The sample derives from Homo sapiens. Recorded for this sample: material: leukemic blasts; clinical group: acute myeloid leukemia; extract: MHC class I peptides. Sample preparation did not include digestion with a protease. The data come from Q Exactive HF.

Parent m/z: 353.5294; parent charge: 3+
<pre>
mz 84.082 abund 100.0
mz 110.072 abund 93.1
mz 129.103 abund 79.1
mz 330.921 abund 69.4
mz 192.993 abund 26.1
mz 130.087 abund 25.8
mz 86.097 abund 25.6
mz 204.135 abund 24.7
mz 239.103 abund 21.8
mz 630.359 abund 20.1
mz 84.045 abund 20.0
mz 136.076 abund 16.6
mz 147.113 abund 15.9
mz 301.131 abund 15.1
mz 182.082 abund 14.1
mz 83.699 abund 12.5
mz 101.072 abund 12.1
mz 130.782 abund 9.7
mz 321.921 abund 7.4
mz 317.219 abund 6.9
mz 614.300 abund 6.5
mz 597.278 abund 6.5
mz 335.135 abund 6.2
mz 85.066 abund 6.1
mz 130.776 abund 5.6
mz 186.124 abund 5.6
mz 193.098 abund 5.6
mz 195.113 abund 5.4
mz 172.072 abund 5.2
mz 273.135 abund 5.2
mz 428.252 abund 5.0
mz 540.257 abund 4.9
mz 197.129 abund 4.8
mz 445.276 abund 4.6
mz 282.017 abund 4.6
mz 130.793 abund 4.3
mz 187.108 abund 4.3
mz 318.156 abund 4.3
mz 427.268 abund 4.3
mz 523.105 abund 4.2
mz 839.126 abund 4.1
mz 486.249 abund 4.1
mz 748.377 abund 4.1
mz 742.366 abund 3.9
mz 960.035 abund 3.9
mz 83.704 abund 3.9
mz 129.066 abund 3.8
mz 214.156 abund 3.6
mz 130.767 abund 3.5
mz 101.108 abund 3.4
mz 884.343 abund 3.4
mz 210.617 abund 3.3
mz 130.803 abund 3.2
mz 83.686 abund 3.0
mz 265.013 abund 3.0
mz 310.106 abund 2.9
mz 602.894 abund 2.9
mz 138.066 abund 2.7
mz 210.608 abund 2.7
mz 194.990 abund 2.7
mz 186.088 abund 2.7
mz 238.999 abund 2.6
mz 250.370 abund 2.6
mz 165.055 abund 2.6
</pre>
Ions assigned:
  147.113 y1 +K
  204.135 y2 +G
  317.219 y3 +I
  445.276 y4 +Q
  630.359 y6 +GQ
  301.131 b2 +HY
  486.249 b4 +KG
  614.300 b5 +Q
  742.366 b6 +Q
  129.103 y1-H2O
  130.087 y1-NH3
  186.124 y2-H2O
  187.108 y2-NH3
  427.268 y4-H2O
  428.252 y4-NH3
  597.278 b5-NH3
  273.135 a2
  84.045 imm. Q-NH3
  84.082 imm. K-NH3
  86.097 imm. L/I
  101.072 imm. Q
  101.108 imm. K
  110.072 imm. H
  136.076 imm. Y
Best hit: HYKGQQIGK
Match confidence: very high
Modified residues: none | Theoretical neutral mass: 1057.5669 Da | Precursor error: -0.5 ppm